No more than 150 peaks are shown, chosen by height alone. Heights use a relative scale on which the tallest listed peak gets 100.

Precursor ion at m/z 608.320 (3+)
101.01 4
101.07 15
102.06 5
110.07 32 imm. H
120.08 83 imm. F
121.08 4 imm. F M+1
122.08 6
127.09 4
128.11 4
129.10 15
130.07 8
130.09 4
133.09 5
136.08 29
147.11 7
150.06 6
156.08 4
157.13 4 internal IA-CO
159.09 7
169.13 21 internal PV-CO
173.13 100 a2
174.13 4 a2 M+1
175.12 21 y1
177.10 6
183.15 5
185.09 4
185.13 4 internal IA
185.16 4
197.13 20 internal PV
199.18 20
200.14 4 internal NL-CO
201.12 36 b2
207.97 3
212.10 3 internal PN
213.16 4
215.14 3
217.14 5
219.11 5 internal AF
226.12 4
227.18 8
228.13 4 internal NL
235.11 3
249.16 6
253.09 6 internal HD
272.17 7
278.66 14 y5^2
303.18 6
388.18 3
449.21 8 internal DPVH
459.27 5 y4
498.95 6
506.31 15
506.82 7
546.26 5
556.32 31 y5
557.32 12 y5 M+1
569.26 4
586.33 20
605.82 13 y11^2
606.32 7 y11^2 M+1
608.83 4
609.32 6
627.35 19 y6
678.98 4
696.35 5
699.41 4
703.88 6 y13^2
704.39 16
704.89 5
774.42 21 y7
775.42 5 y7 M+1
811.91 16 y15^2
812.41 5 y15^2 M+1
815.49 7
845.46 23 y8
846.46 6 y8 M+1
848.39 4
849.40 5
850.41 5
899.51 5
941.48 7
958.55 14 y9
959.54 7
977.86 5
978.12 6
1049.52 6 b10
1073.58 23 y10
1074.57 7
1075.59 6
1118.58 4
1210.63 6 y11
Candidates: {"TVTDPVHDIAFAPNLGR": "99%"}
Chemical formula: C81H127N23O25
Calculated monoisotopic mass: 1821.9373 Da
Matched intensity: 60%
Cleavages seen: 11 of 16
From protein: Nucleoporin SEH1 (SEH1L, Q96EE3)
Measured neutral mass: 1821.938 Da

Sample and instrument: The analysed material came from Homo sapiens. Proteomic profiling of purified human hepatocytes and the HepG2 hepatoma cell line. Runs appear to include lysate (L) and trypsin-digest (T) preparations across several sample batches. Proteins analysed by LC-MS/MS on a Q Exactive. Conditions of this sample: method: Q Exactive, LC-MS/MS. Fragmented by HCD.